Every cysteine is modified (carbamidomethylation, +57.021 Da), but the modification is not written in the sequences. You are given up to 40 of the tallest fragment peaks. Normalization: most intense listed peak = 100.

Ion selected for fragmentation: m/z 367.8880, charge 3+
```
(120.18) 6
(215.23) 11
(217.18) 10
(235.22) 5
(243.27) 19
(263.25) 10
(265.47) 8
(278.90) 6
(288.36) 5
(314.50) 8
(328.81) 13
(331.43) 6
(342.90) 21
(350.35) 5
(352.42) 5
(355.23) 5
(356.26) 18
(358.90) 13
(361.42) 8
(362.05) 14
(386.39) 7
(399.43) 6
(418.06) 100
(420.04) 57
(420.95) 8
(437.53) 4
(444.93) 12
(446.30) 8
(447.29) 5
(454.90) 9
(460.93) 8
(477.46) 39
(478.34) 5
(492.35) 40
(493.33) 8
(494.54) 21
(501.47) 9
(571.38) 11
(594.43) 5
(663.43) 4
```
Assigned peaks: 331.43 y3; 418.06 y4; 571.38 b5; 342.90 b6(2+); 386.39 b7(2+); 362.05 parent-18(3+)
Ranking:
  KVLDDLSIAK	85%
Mods: none
Calculated mass: 1100.6441 Da
Error: -1.8 ppm
Explained intensity: 28%
Bond coverage: 3 of 9
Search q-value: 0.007
Species: Magallana gigas

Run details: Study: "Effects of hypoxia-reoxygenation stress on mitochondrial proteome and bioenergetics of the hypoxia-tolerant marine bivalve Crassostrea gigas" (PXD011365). Taxon: Magallana gigas. Experimental condition: material: gill mitochondria; extract: phosphoprotein-enriched mitochondrial proteins. Proteins were proteolysed with trypsin. MS2 resolution: low (0.5 m/z tolerance).